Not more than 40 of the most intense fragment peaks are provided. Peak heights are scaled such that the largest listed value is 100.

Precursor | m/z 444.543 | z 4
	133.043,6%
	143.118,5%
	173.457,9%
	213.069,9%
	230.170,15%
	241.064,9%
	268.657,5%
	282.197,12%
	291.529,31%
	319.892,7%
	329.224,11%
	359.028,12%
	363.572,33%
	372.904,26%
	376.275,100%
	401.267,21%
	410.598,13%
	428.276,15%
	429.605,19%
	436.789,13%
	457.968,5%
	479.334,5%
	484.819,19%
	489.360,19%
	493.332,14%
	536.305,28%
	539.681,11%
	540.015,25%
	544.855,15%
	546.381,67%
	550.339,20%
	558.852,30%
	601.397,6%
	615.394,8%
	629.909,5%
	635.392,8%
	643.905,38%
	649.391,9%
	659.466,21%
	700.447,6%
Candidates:
1. (tmt)-RK(tmt)EIMLGLK(tmt) (0.99)
Modified residues: a TMT 6/10/11-plex tag on the N-terminus, a TMT 6/10/11-plex tag on K2 and a TMT 6/10/11-plex tag on K9
Chemical formula: C72[13C]12H150N17[15N]3O18S
Monoisotopic mass: 1774.1471 Da
Intensity explained: 68%
Bond coverage: 6 of 8
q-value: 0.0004
Taxon: Homo sapiens
Measured neutral mass: 1774.143 Da
Annotation: {"230.17": "whole tag", "291.53": "b3+++", "329.22": "b4+++", "372.90": "b5+++", "376.28": "y1", "410.60": "b6+++", "428.28": "b3-NH3++", "429.61": "b7+++", "436.79": "b3++", "484.82": "b4-NH3++", "489.36": "y2", "493.33": "b4++", "546.38": "y3", "550.34": "b5-NH3++", "558.85": "b5++", "615.39": "b6++", "635.39": "b7-NH3++", "643.91": "b7++", "659.47": "y4", "700.45": "b8++"}

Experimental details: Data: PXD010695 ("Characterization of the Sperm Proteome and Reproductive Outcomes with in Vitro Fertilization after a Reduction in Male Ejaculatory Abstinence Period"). The sample was obtained from Homo sapiens. Sample conditions: material: sperm from semen; clinical group: normal. Proteins were proteolysed with trypsin. Fragment spectra were generated by HCD and measured on Orbitrap Fusion.